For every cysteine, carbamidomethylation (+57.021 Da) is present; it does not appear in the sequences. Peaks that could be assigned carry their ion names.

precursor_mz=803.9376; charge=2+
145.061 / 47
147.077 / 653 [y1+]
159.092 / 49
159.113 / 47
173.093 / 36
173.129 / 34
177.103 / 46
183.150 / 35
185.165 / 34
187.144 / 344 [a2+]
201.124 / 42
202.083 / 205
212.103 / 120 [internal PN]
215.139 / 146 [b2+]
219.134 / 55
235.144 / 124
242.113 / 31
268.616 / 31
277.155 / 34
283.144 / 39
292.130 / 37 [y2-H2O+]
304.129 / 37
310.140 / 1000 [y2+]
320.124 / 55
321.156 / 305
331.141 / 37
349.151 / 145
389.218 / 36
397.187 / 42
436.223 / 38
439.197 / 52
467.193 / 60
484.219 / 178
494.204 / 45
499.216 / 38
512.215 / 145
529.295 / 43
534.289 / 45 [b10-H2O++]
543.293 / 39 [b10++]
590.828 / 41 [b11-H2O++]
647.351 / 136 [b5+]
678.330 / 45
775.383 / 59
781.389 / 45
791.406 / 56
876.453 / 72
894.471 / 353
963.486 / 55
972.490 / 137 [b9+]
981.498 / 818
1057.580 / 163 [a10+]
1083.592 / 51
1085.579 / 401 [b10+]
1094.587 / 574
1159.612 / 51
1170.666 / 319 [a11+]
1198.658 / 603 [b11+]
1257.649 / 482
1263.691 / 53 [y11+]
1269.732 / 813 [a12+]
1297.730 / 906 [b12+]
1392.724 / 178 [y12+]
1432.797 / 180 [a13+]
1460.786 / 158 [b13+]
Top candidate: TIEFRGPNGLLVYQ - high
Modified residues: none
Elemental formula: C74H115N19O21
Calculated monoisotopic mass: 1605.8515 Da
Mass error: +5.7 ppm
Cleavages seen: 8 of 13
From protein: NADH-cytochrome b5 reductase 3 (Cyb5r3, Q9DCN2)
Location: 139-152
Order taken from the database: T1-I2, F4-R5, G6-G9

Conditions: Digestion enzyme: none used. Instrument for these spectra: Q Exactive.